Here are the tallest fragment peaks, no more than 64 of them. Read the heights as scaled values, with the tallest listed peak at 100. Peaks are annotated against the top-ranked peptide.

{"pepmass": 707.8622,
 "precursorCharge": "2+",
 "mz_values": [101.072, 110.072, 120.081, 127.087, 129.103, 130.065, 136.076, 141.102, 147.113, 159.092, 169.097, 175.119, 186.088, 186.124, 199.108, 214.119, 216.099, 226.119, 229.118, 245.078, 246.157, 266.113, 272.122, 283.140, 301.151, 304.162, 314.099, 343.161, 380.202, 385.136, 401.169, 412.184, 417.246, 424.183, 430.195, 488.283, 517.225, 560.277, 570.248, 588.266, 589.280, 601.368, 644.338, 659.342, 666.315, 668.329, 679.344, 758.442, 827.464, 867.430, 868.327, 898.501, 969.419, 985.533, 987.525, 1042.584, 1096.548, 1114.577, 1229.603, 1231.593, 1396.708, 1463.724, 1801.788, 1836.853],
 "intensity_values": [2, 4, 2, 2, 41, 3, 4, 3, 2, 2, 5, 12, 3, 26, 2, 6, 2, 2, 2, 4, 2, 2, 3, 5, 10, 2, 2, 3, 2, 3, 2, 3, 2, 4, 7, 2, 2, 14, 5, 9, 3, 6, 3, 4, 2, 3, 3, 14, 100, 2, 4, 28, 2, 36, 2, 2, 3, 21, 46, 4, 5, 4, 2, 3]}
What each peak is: {"y1 +R": 175.119, "y2 +E": 304.162, "y3 +L": 417.246, "y4 +A": 488.283, "y5 +L": 601.368, "y7 +PE": 827.464, "y8 +A": 898.501, "y9 +S": 985.533, "y10 +E": 1114.577, "y11 +D": 1229.603, "b2 +GK": 186.124, "b3 +D": 301.151, "b4 +E": 430.195, "b5 +S": 517.225, "b6 +A": 588.266, "b7²⁺ +P": 343.161, "b2-NH3": 169.097, "b3-H2O": 283.140, "b4-H2O": 412.184, "b6-H2O": 570.248, "internal DE": 245.078}
Putative peptide: GKDESAPELALER (confidence 0.99)
Modified residues: none
Chemical formula: C59H99N17O23
Monoisotopic mass: 1413.7100 Da
Precursor error: -0.1 ppm
Bonds covered: 11 of 12
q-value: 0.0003
Order not shown by the fragments: G1-K2

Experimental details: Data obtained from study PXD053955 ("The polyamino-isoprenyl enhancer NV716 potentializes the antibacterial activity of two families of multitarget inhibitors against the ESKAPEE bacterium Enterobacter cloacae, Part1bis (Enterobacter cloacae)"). The sample was prepared from Enterobacter cloacae. Sample details: strain: ATCC 23355; material: cell lysate; extract: streptavidin enrichment of click-labelled proteins. Digestion of the proteins employed trypsin. The measurements were made on Q Exactive Plus. Fragment peaks have been charge-reduced to 1+ wherever their charge could be determined.